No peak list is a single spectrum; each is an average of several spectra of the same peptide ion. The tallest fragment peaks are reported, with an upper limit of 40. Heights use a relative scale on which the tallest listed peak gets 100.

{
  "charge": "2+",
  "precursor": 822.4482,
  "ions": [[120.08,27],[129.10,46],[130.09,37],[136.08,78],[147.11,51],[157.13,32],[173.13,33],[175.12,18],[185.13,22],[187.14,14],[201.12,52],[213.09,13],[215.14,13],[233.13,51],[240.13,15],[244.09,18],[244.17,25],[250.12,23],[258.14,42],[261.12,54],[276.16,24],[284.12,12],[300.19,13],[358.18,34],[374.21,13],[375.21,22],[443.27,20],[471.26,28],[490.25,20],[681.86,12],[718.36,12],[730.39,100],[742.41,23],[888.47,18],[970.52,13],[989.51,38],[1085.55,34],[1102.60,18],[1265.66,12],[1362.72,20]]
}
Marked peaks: 147.11 y1 +K | 276.16 y2 +E | 490.25 y4 +DV | 718.36 y6 +LD | 888.47 y8 +GL | 989.51 y9 +T | 1102.60 y10 +I | 1265.66 y11 +Y | 1362.72 y12 +P | 681.86 y12++ | 730.39 y13++ +P | 185.13 b2 +IA | 129.10 y1-H2O | 130.09 y1-NH3 | 258.14 y2-H2O | 157.13 a2 | 187.14 IT-CO internal | 215.14 IT internal | 233.13 PY-CO internal | 261.12 PY internal | 358.18 PPY internal | 374.21 PYI internal | 471.26 PPYI internal | 136.08 immonium Y
Assignment: IAPPYITGLLDDVEK (99%)
Formula: C76H122N16O24
Share of listed intensity explained: 69%
Backbone bonds with an ion: 10 of 14

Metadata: In terms of species, the sample is from Escherichia coli. The technique used to fragment the peptides was HCD.